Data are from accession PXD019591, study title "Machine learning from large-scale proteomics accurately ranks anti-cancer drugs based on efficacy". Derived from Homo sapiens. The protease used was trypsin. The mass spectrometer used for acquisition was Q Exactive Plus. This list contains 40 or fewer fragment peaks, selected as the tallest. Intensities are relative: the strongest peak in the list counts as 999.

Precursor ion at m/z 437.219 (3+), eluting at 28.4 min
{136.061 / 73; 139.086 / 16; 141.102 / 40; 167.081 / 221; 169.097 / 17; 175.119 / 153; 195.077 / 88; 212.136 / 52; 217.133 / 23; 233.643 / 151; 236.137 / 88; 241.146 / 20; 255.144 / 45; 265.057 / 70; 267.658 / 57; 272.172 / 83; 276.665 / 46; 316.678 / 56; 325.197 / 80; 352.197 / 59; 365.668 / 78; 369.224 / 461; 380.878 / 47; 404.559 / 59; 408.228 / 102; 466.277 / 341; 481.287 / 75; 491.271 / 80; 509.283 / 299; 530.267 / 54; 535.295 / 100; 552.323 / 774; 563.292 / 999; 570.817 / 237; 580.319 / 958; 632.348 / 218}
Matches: {"APRPSAPS(+79.97)PPPR": "99%"}
Modified residues: phosphorylation on S8 | Bond coverage: 8 of 11 | From protein: LysM and putative peptidoglycan-binding domain-containing protein 2 (LYSMD2, Q8IV50) | Location: 17-28 | Stretches of unproven order: A1-P2, P4-S5, P7-S8
Assignments: b6-NH3+ (563.292); b6+ (580.319); a6+ (552.323); y3+ (369.224); y4+ (466.277); b5+ (509.283); y11-H3PO4++ (570.817); y6-H3PO4+ (632.348); y1+ (175.119); y4++ (233.643); y5-H3PO4+ (535.295); y2+ (272.172); b3+ (325.197); b5-H2O+ (491.271); y6++ (365.668); a5+ (481.287); PS(+79.97) internal (265.057); parent-H3PO4+++ (404.559); y3-NH3+ (352.197); y6-H3PO4++ (316.678); b5++ (255.144); a2+ (141.102); b2+ (169.097)